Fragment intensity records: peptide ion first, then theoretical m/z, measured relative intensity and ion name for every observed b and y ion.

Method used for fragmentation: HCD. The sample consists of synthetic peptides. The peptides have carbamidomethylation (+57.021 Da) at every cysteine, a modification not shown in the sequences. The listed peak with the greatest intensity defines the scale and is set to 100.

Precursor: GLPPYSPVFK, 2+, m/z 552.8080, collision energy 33
147.11 11 y1
171.11 3 b2
294.18 10 y2
419.23 35 y7²⁺
467.76 100 y8²⁺
490.30 11 y4
577.33 9 y5
740.40 11 y6
837.45 43 y7
934.50 13 y8

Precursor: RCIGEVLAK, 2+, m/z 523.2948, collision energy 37
147.11 42 y1
218.15 42 y2
244.13 1 b4²⁺
308.65 4 b5²⁺
317.14 2 b2
331.23 9 y3
358.18 2 b6²⁺
430.22 5 b3
430.30 4 y4
487.24 6 b4
616.29 100 b5
715.36 95 b6
828.44 48 b7
899.48 20 b8

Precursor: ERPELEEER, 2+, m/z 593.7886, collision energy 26
175.12 25 y1
286.15 34 b2
304.16 59 y2
433.20 11 y3
451.22 12 y7²⁺
512.25 5 b4
529.27 100 y8²⁺
675.33 8 y5
754.37 14 b6
883.42 61 b7
901.43 68 y7
1012.46 25 b8

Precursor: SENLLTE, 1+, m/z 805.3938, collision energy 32
217.08 33 b2
249.11 10 y2
331.12 100 b3
444.21 50 b4
557.29 8 b5
658.34 4 b6

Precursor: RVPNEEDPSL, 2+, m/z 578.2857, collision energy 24
132.10 9 y1
219.13 5 y2
256.18 16 b2
316.19 63 y3
420.70 6 b7²⁺
431.21 10 y4
467.27 3 b4
469.22 16 b8²⁺
512.74 15 b9²⁺
596.32 6 b5
725.36 18 b6
840.38 100 b7
900.39 10 y8
937.44 3 b8
1024.47 17 b9

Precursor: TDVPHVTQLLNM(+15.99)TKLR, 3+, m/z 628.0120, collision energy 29
175.12 23 y1
217.08 53 b2
288.20 17 y2
316.15 17 b3
332.69 3 y5²⁺
389.72 10 y6²⁺
416.30 7 y3
439.72 7 b8²⁺
446.26 10 y7²⁺
496.26 10 b9²⁺
502.80 3 y8²⁺
517.35 10 y4
550.26 7 b5
617.35 20 y10²⁺
649.33 3 b6
664.38 10 y5
666.89 20 y11²⁺
735.42 23 y12²⁺
750.38 10 b7
778.42 37 y6
783.94 100 y13²⁺
833.48 10 y14²⁺
878.44 17 b8
890.99 7 y15²⁺
891.51 20 y7
991.52 20 b9
1004.59 7 y8
1104.60 3 b10
1233.70 7 y10

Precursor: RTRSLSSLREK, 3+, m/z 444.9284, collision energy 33
147.11 38 y1
207.63 50 b3²⁺
251.15 25 b4²⁺
360.21 25 y6²⁺
394.72 25 b7²⁺
432.26 12 y3
451.26 38 b8²⁺
545.34 25 y4
588.84 38 y10²⁺
593.84 25 b10²⁺
632.37 62 y5
719.40 100 y6
832.49 25 y7
919.52 25 y8

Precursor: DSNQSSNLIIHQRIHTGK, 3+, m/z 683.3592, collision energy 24
147.11 2 y1
203.07 9 b2
305.18 3 y3
317.11 5 b3
420.25 1 y7²⁺
442.24 1 y4
445.17 9 b4
488.78 7 y8²⁺
532.20 5 b5
545.32 7 y9²⁺
601.86 7 y10²⁺
658.40 4 y11²⁺
715.42 10 y12²⁺
758.94 36 y13²⁺
802.46 100 y14²⁺
839.48 2 y7
846.36 1 b8
866.48 30 y15²⁺
872.45 2 b15²⁺
922.97 1 b16²⁺
923.51 16 y16²⁺
976.54 1 y8
1089.63 1 y9

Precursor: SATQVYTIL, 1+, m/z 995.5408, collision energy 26
159.08 6 b2
245.19 7 y2
260.12 5 b3
346.23 2 y3
388.18 43 b4
487.25 100 b5
509.30 9 y4
608.37 4 y5
650.31 42 b6
736.42 1 y6
751.36 44 b7
864.45 27 b8

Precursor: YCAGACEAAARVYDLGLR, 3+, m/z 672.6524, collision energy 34
175.12 7 y1
324.10 14 b2
345.22 1 y3
395.14 2 b3
458.31 37 y4
567.32 2 y10²⁺
602.84 8 y11²⁺
667.36 5 y12²⁺
736.40 2 y6
747.38 17 y13²⁺
782.90 10 y14²⁺
811.41 52 y15²⁺
835.47 2 y7
846.93 100 y16²⁺
926.94 20 y17²⁺

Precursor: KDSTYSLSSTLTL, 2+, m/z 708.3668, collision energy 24
132.10 8 y1
233.15 100 y2
244.13 2 b2
331.16 1 b3
346.23 8 y3
432.21 2 b4
441.71 5 b8²⁺
447.28 3 y4
534.31 2 y5
535.75 6 b10²⁺
592.30 9 b11²⁺
595.27 13 b5
621.35 8 y6
642.82 62 b12²⁺
682.30 6 b6
734.43 3 y7
795.39 25 b7
821.46 3 y8
882.42 13 b8
969.45 7 b9
984.52 2 y9
1070.50 31 b10
1183.58 79 b11
1284.63 7 b12

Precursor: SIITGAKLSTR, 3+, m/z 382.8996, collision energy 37
175.12 32 y1
201.12 20 b2
276.17 9 y2
302.69 15 y5²⁺
338.21 8 y6²⁺
363.20 50 y3
366.72 22 y7²⁺
417.25 40 y8²⁺
476.28 100 y4
604.38 39 y5
675.41 17 y6
732.44 62 y7
833.48 43 y8